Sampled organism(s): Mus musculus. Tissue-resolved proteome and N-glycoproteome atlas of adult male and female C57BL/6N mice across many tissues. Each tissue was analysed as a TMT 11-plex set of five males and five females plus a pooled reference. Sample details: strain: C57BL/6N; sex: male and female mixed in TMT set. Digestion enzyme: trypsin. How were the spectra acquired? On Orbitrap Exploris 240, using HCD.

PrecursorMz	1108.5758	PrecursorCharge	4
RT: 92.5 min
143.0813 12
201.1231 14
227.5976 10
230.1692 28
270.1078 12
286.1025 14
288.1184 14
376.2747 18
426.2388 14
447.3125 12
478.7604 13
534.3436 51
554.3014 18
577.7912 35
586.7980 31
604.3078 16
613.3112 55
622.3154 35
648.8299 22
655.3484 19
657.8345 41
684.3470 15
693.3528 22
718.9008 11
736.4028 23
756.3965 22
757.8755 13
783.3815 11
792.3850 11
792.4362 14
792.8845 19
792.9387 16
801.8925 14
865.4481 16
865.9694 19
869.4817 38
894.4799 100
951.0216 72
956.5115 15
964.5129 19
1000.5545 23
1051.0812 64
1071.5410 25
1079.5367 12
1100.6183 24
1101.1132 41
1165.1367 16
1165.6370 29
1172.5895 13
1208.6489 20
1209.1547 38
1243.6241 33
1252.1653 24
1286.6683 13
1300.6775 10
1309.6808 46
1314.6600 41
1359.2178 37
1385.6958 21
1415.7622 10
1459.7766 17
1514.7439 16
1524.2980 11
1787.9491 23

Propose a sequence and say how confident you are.
* RTGPAATTLSDTAAAESLVDSSEVTVIGFFK[+229.1629]DVESDSAK[+229.1629] (99%)

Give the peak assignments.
{"376.27": "y1 +K[+229.1629]", "447.31": "y2 +A", "534.34": "y3 +S", "736.40": "y5 +SD", "865.45": "y6 +E", "964.51": "y7 +V", "1079.54": "y8 +D", "718.90": "y9^2 +K[+229.1629]", "792.44": "y10^2 +F", "865.97": "y11^2 +F", "1787.95": "y12 +G", "894.48": "y12^2", "951.02": "y13^2 +I", "1000.55": "y14^2 +V", "1051.08": "y15^2 +T", "1100.62": "y16^2 +V", "1165.14": "y17^2 +E", "1208.65": "y18^2 +S", "1252.17": "y19^2 +S", "1309.68": "y20^2 +D", "1359.22": "y21^2 +V", "1415.76": "y22^2 +L", "554.30": "b6", "655.35": "b7 +T", "756.40": "b8 +T", "869.48": "b9 +L", "956.51": "b10 +S", "478.76": "b10^2", "1071.54": "b11 +D", "1172.59": "b12 +T", "586.80": "b12^2", "1243.62": "b13 +A", "622.32": "b13^2", "1314.66": "b14 +A", "657.83": "b14^2", "1385.70": "b15 +A", "693.35": "b15^2", "1514.74": "b16 +E", "757.88": "b16^2", "1300.68": "y20-H2O^2", "426.24": "b9-H2O^2", "577.79": "b12-H2O^2", "613.31": "b13-H2O^2", "648.83": "b14-H2O^2", "684.35": "b15-H2O^2", "792.39": "b17-H2O^2", "1286.67": "a14", "143.08": "internal AA", "201.12": "internal LS", "270.11": "internal DTA-H2O", "288.12": "internal DTA", "230.17": "tag ion", "792.88": "b17-H2O^2 isotope", "792.94": "y10^2 isotope", "1101.11": "y16^2 isotope", "1165.64": "y17^2 isotope", "1209.15": "y18^2 isotope"}